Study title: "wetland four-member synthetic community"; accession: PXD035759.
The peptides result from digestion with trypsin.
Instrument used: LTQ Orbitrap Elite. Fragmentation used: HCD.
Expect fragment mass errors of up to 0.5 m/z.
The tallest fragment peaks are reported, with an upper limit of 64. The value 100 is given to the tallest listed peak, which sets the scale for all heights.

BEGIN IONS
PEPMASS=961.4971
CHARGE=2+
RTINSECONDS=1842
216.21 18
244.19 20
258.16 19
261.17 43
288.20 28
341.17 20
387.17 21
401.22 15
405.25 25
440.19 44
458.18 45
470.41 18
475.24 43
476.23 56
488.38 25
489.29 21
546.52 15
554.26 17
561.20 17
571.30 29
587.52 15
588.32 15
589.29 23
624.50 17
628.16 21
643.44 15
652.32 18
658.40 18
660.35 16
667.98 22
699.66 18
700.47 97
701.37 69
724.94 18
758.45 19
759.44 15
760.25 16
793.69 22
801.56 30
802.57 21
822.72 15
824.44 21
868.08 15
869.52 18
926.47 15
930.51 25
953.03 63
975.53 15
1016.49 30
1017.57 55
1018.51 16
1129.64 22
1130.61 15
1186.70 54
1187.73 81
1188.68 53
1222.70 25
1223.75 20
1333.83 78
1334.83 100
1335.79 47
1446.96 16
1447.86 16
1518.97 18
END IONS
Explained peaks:
ion	m/z
y2	261.17
y4	488.38
y6	700.47
y7	801.56
y9	1016.49
y10	1129.64
y11	1186.70
y12	1333.83
y13	1446.96
b4	405.25
b5	476.23
b6	589.29
b12	1222.70
y2-NH3	244.19
y4-H2O	470.41
b3-H2O	258.16
b4-H2O	387.17
b5-H2O	458.18
b6-H2O	571.30
b10-H2O	975.53
y10 isotope	1130.61
b12 isotope	1223.75
y13 isotope	1447.86
Possible sequences:
1. STSQ(deam)AIFGLSKTPDQVNK (0.90)
2. STSQAIFGLSKTPDQ(deam)VNK (0.05)
The fragments leave the site open.
Modifications: deamidation on Q4 | Calculated mass: 1920.9793 Da | Precursor error: +0.2 ppm | Organism: Ruminiclostridium cellulolyticum | Order not shown by the fragments: S1-Q4, S10-K11, P13-D14, Q15-V16, N17-K18